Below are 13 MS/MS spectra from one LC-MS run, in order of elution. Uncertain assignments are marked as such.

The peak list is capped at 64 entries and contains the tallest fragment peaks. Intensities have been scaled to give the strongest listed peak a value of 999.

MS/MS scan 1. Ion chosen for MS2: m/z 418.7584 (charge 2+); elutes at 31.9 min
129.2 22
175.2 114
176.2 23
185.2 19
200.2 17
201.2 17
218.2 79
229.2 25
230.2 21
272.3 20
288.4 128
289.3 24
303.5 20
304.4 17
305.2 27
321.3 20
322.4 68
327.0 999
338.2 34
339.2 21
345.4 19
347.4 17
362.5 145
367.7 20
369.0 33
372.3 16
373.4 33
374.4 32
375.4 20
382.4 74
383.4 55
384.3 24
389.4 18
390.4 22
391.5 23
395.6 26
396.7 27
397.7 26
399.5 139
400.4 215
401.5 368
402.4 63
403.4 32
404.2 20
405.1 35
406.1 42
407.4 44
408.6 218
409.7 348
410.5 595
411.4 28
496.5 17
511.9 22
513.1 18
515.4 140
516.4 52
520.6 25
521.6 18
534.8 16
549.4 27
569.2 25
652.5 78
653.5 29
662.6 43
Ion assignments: 175.2 = y1; 288.4 = y2; 401.5 = y3; 515.4 = y4; 652.5 = y5; 327.0 = y5^2; 362.5 = y6^2; 322.4 = b3; 549.4 = b5; 662.6 = b6; 409.7 = precursor-H2O^2; 402.4 = y3 isotope; 516.4 = y4 isotope; 653.5 = y5 isotope
Putative peptide: LAHNILR, probability 95%
Modifications: none
Elemental formula: C37H65N13O9
Error: -0.7 ppm
Bond coverage: 6 of 6
Observed mass: 835.502 Da
Stretches of unproven order: none

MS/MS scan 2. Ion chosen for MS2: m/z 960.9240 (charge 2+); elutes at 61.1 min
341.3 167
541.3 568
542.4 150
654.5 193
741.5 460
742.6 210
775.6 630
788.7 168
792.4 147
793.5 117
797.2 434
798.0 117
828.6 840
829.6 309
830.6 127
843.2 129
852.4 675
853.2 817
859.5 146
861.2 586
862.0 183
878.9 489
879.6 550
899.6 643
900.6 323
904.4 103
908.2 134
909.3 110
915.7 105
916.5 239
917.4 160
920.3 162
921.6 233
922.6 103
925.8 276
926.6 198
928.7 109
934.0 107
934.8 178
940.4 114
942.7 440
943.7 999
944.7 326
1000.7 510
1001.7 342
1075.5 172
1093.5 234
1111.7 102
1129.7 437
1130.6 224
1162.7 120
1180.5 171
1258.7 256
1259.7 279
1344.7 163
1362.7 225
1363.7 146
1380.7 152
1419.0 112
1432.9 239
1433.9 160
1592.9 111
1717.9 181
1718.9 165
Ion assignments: 341.3 = y3; 541.3 = y5; 654.5 = y6; 741.5 = y7; 828.6 = y8; 899.6 = y9; 1000.7 = y10; 1129.7 = y11; 1258.7 = y12; 1432.9 = y13; 1592.9 = y14; 797.2 = y14^2; 861.2 = y15^2; 925.8 = y16^2; 792.4 = b6; 1093.5 = b9; 1180.5 = b10; 1380.7 = b12; 1717.9 = b15; 859.5 = b15^2; 1111.7 = y11-H2O; 916.5 = y16-H2O^2; 904.4 = b7-NH3; 1075.5 = b9-H2O; 1362.7 = b12-H2O; 542.4 = y5 isotope; 742.6 = y7 isotope; 829.6 = y8 isotope; 900.6 = y9 isotope; 1001.7 = y10 isotope; 1130.6 = y11 isotope; 1363.7 = b12-H2O isotope; 1433.9 = y13 isotope; 1718.9 = b15 isotope
Putative peptide: AEQC(+57.02)C(+71.04)EETASSISLHGK, probability 90%
Modifications: carbamidomethylation on C4 and propionamide on C5
Elemental formula: C76H125N23O31S2
Error: -1.0 ppm
Bond coverage: 14 of 16
Observed mass: 1919.833 Da
Stretches of unproven order: S13-L14, G16-K17

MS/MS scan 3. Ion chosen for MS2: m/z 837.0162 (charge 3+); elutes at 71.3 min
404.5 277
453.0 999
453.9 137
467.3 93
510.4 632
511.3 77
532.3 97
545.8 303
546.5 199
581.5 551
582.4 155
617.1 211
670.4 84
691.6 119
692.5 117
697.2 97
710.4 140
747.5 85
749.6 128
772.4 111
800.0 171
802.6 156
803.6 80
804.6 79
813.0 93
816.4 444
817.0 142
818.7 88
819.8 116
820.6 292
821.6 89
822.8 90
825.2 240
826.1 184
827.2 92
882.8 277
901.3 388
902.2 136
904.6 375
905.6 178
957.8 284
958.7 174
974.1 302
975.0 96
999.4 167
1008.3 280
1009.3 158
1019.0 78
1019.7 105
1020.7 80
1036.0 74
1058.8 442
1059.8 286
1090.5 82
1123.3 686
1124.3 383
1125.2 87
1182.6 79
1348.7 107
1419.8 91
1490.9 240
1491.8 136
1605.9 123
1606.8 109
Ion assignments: 670.4 = y5; 404.5 = y6^2; 904.6 = y7; 453.0 = y7^2; 510.4 = y8^2; 1090.5 = y9; 545.8 = y9^2; 581.5 = y10^2; 617.1 = y11^2; 772.4 = y13^2; 901.3 = y15^2; 957.8 = y16^2; 1008.3 = y17^2; 1058.8 = y18^2; 1123.3 = y19^2; 710.4 = b12^2 or b18^3; 905.6 = y7 isotope
Putative peptide: TYETTLEKC(+57.02)C(+47.98)AAADPHEC(+57.02)YAK, probability 85%
Modifications: carbamidomethylation on C9, trioxidation on C10 and carbamidomethylation on C18
Elemental formula: C103H157N27O40S3
Error: +1.0 ppm
Bond coverage: 13 of 20
Observed mass: 2508.027 Da
Stretches of unproven order: T1-Y2, E7-K8, C9-C10, E17-K21

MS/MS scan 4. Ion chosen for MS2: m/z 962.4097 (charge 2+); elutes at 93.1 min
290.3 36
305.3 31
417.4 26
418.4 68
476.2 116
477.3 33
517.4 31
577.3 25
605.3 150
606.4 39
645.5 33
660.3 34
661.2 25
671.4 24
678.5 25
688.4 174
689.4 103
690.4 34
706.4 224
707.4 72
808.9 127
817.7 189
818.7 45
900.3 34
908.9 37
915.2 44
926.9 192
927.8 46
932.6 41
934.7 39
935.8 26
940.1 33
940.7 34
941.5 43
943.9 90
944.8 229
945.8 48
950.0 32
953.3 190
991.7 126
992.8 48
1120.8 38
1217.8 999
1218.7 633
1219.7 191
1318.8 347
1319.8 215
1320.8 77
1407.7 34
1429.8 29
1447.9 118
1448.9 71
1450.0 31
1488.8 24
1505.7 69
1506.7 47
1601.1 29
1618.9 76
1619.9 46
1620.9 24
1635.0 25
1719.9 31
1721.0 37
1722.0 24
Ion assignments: 305.3 = y3; 418.4 = y4; 517.4 = y5; 645.5 = y6; 934.7 = y8; 991.7 = y9; 1120.8 = y10; 1217.8 = y11; 1318.8 = y12; 1447.9 = y13; 817.7 = y14^2; 290.3 = b2; 476.2 = b3; 605.3 = b4; 706.4 = b5; 932.6 = b7; 1505.7 = b12; 1618.9 = b13; 1719.9 = b14; 1429.8 = y13-H2O; 688.4 = b5-H2O; 1488.8 = b12-NH3; 577.3 = a4; 678.5 = a5; 953.3 = precursor-H2O^2; 477.3 = b3 isotope; 606.4 = b4 isotope; 707.4 = b5 isotope; 935.8 = y8 isotope; 992.8 = y9 isotope; 1218.7 = y11 isotope; 1319.8 = y12 isotope; 1448.9 = y13 isotope; 1506.7 = b12 isotope; 1619.9 = b13 isotope; 1721.0 = b14 isotope
Putative peptide: C(+57.02)EWETPEGC(+57.02)EQVLTGK at M+1, probability 35%; alternatively C(+57.02)EWETPEGC(+57.02)EQ(+0.98)VLTGK, probability 30%
Deamidation and a 13C precursor both add about 1 Da.
Observed mass: 1922.805 Da (M+1 peak)

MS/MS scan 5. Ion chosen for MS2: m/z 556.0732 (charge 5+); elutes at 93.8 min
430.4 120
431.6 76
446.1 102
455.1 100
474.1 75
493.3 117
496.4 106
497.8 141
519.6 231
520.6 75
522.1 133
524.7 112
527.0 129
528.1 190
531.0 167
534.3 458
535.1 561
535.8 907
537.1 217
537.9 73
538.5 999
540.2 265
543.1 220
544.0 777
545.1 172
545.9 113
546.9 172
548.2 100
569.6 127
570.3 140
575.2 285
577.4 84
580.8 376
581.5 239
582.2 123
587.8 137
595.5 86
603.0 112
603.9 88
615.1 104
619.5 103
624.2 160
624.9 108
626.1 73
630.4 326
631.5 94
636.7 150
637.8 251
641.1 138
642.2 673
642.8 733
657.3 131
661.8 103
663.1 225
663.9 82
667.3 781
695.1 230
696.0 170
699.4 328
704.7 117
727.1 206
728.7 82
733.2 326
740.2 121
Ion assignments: no ion series assigned
Putative peptide: LVRPEVDVM(+15.99)C(+57.02)T(-18.01)AFHDNEETFLKK, probability 20%; alternatively LVRPEVD(-18.01)VM(+15.99)C(+57.02)TAFHDNEETFLKK, probability 15%; alternatively LVRPEVDVM(+15.99)C(+57.02)TAFHD(-18.01)NEETFLKK, probability 15%; alternatively LVRPE(-18.01)VDVM(+15.99)C(+57.02)TAFHDNEETFLKK, probability 10%
These differ only in where the modification sits.
Observed mass: 2775.330 Da

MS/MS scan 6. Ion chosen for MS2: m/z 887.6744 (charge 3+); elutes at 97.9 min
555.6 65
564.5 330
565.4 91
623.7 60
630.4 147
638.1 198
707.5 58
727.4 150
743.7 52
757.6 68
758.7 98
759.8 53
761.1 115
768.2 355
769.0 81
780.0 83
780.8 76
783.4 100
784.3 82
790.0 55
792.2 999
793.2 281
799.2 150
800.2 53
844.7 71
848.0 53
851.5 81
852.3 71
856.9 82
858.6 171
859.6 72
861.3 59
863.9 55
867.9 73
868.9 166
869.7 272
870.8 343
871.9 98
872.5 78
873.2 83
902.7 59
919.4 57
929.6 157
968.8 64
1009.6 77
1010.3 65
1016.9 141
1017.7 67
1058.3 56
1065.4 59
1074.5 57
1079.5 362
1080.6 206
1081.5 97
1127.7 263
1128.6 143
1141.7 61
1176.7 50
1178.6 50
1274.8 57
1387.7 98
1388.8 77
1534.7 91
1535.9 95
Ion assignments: no ion series assigned
Putative peptide: not identified
Observed mass: 2660.001 Da

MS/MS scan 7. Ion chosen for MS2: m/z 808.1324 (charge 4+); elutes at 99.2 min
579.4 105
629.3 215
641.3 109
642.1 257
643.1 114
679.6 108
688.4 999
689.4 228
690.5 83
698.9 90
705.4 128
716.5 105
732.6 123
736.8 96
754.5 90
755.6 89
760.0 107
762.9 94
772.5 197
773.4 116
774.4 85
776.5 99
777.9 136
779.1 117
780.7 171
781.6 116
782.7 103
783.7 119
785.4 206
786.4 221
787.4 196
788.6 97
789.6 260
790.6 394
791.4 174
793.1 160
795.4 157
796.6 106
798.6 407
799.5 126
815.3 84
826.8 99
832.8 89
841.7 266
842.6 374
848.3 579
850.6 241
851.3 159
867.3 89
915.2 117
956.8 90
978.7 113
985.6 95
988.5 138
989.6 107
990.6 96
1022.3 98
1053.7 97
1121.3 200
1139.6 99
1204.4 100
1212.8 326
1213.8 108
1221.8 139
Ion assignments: 688.4 = y6; 988.5 = y9; 772.5 = b6; 579.4 = b10^2; 679.6 = b12^2; 850.6 = b15^2; 915.2 = b16^2; 1022.3 = b18^2; 1139.6 = b10-H2O; 689.4 = y6 isotope; 773.4 = b6 isotope; 989.6 = y9 isotope
Putative peptide: QKQEEESLGQVTDQVEVN(+0.98)AQNSVPDEEAK, probability 30%; alternatively QKQEEESLGQVTDQVEVNAQNSVPDEEAK at M+1, probability 30%; alternatively QKQEEESLGQVTDQVEVNAQ(+0.98)NSVPDEEAK, probability 10%; alternatively QKQEEESLGQVTDQVEVNAQN(+0.98)SVPDEEAK, probability 10%
Observed mass: 3228.500 Da

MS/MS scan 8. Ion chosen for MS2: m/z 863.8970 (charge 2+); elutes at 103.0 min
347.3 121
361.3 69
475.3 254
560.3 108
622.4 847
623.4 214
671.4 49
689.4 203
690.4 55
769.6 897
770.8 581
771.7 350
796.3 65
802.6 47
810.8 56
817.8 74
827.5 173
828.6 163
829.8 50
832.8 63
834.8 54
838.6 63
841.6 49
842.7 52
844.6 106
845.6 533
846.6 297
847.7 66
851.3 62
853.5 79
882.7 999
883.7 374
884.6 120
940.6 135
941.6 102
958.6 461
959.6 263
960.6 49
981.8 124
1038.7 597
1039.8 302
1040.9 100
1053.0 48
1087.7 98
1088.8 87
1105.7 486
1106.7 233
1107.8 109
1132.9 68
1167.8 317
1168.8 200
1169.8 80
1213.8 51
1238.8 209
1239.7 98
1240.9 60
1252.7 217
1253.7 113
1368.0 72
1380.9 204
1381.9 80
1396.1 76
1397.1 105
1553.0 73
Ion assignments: 347.3 = y3; 475.3 = y4; 622.4 = y5; 769.6 = y6; 882.7 = y7; 981.8 = y8; 1038.7 = y9; 1167.8 = y10; 1238.8 = y11; 361.3 = b3; 560.3 = b5; 689.4 = b6; 845.6 = b8; 958.6 = b9; 1105.7 = b10; 1252.7 = b11; 1380.9 = b12; 1553.0 = b14; 671.4 = b6-H2O; 827.5 = b8-H2O; 940.6 = b9-H2O; 1087.7 = b10-H2O; 623.4 = y5 isotope; 690.4 = b6 isotope; 770.8 = y6 isotope; 846.6 = b8 isotope; 883.7 = y7 isotope; 941.6 = b9-H2O isotope; 959.6 = b9 isotope; 1039.8 = y9 isotope; 1106.7 = b10 isotope; 1168.8 = y10 isotope; 1239.7 = y11 isotope; 1253.7 = b11 isotope; 1381.9 = b12 isotope
Putative peptide: GE(+14.02)C(+57.02)QAEGVLFFQGDR, probability 80%
Observed mass: 1725.779 Da

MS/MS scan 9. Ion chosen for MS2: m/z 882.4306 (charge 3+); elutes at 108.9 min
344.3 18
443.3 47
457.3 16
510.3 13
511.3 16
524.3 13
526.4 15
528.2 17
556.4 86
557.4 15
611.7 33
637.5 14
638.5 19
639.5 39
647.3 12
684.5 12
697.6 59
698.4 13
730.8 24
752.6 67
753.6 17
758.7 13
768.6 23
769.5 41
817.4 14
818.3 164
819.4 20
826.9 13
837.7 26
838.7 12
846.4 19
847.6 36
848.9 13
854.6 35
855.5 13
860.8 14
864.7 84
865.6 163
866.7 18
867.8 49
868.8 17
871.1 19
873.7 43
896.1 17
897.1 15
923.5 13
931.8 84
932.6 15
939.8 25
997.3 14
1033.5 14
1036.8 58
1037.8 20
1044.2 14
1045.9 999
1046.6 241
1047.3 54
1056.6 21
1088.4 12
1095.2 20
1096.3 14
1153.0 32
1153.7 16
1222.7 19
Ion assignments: 611.7 = y11^2; 867.8 = y16^2; 939.8 = y18^2; 1045.9 = y20^2; 697.6 = y20^3; 1095.2 = y21^2; 556.4 = b5; 557.4 = b5 isotope
Putative peptide: LDLDVPDSGPPVFAPSN(+0.98)HVSEAQPR, probability 80%; alternatively LDLDVPDSGPPVFAPSNHVSEAQ(+0.98)PR, probability 5%
These differ only in where the modification sits.
Observed mass: 2644.270 Da

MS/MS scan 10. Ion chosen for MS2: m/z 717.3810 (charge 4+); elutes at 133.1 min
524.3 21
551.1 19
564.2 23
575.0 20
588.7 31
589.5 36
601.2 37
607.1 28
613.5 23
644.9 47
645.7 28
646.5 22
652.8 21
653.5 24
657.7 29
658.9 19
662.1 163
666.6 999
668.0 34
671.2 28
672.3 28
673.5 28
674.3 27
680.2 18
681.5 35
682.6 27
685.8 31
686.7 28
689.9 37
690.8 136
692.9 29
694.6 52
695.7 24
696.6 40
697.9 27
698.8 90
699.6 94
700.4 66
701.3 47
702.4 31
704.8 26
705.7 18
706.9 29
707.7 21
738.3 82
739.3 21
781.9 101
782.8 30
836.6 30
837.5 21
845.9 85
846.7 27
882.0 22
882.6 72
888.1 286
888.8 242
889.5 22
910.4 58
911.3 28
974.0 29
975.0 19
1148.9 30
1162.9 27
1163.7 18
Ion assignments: 738.3 = y14^2; 781.9 = y15^2; 845.9 = y16^2; 888.1 = y24^3; 888.8 = b24^3
Putative peptide: GFPIKEDFLEQSEQ(+0.98)LFGAKPVSLTGK, probability 50%; alternatively GFPIKEDFLEQSEQLFGAKPVSLTGK at M+1, probability 15%; alternatively GFPIKEDFLEQ(+0.98)SEQLFGAKPVSLTGK, probability 15%
Observed mass: 2865.495 Da

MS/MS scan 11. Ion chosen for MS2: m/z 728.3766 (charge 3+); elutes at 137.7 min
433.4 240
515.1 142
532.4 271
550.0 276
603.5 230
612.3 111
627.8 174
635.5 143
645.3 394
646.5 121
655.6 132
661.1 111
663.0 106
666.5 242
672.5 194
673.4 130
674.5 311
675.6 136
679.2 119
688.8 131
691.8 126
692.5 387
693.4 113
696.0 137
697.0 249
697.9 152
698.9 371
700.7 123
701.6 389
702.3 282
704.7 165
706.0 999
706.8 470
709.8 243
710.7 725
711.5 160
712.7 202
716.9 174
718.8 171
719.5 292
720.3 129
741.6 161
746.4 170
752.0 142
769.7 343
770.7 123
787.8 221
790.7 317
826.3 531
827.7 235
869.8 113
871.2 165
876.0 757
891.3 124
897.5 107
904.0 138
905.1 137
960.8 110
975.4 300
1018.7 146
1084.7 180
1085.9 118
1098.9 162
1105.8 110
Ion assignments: 433.4 = y5; 532.4 = y6; 603.5 = y7; 674.5 = y8; 1098.9 = y12; 550.0 = y12^2; 769.7 = y15^2; 869.8 = y17^2; 698.9 = b12^2; 826.3 = b15^2; 876.0 = b16^2; 975.4 = b19^2; 675.6 = y8 isotope
Putative peptide: VSQMAQ(+0.98)YFEPLTLAAVGAASK, probability 50%; alternatively VSQ(+0.98)MAQYFEPLTLAAVGAASK, probability 25%
These differ only in where the modification sits.
Observed mass: 2182.108 Da

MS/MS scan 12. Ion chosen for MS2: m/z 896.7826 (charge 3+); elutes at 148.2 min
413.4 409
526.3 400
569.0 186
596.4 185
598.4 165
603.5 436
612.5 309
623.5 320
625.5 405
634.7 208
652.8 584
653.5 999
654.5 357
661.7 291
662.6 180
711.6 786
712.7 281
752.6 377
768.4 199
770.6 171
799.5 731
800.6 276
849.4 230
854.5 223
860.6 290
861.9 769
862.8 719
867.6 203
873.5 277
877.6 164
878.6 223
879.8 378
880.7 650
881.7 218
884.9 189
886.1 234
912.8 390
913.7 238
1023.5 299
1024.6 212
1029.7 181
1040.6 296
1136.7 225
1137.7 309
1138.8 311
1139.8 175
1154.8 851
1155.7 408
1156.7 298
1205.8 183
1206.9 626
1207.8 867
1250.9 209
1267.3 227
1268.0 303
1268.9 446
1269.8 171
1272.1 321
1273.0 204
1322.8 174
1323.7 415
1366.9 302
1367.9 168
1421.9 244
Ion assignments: 413.4 = y3; 526.3 = y4; 625.5 = y5; 799.5 = y6; 912.8 = y7; 1040.6 = y8; 1154.8 = y9; 1268.0 = y10; 634.7 = y10^2; 1366.9 = y11; 860.6 = b7; 1023.5 = b8; 569.0 = b9^2; 612.5 = b10^2; 1322.8 = b11; 1421.9 = b12; 711.6 = b12^2; 1138.8 = b19^2; 1272.1 = b21^2; 598.4 = b5-H2O; 1205.8 = b10-H2O; 768.4 = b13^2 or y13-H2O^2; 1136.7 = b9 or y9-H2O; 800.6 = y6 isotope; 913.7 = y7 isotope; 1024.6 = b8 isotope; 1155.7 = y9 isotope; 1367.9 = y11 isotope
Putative peptide: RMPC(+57.02)AEDYLSVVLNQLC(+71.04)VLHEK, probability 75%
Observed mass: 2687.326 Da

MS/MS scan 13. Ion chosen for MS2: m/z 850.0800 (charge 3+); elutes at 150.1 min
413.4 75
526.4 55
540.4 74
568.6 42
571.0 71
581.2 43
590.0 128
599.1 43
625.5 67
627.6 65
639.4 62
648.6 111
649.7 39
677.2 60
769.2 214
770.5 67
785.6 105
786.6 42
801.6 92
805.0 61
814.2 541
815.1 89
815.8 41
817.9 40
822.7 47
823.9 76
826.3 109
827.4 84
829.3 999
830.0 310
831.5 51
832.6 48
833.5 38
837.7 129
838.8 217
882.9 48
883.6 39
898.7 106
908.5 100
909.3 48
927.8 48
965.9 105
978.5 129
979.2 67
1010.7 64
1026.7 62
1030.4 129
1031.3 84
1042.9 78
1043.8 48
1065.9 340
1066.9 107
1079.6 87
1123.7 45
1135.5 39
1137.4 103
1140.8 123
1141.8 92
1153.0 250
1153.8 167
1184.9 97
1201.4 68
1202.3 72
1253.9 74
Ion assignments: 413.4 = y3; 526.4 = y4; 625.5 = y5; 785.6 = y6; 898.7 = y7; 1026.7 = y8; 1140.8 = y9; 571.0 = y9^2; 1253.9 = y10; 627.6 = y10^2; 677.2 = y11^2; 908.5 = y15^2; 965.9 = y16^2; 1030.4 = y17^2; 1065.9 = y18^2; 1153.0 = y19^2; 1201.4 = y20^2; 1010.7 = b8; 599.1 = b10^2; 648.6 = b11^2; 826.3 = b14^2; 1137.4 = b19^2; 1123.7 = y9-NH3; 1079.6 = b9-H2O; 590.0 = b10-H2O^2; 786.6 = y6 isotope; 1141.8 = y9 isotope
Putative peptide: M(+15.99)PC(+71.04)AEDYLSVVLNQLC(+57.02)VLHEK, probability 75%; alternatively MP(+15.99)C(+71.04)AEDYLSVVLNQLC(+57.02)VLHEK, probability 15%
These differ only in where the modification sits.
Observed mass: 2547.218 Da

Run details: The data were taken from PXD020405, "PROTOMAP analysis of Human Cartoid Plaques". The sample material stems from Homo sapiens. Conditions of this sample: material: carotid atherosclerotic plaque tissue; clinical group: carotid atherosclerosis; method: SDS-PAGE in-gel tryptic digest, label-free LC-MS/MS; fraction: gel band 8. For digestion, trypsin was used. Note that fragmentation was by CID. Low-resolution MS/MS; allow 0.5 m/z on fragment masses.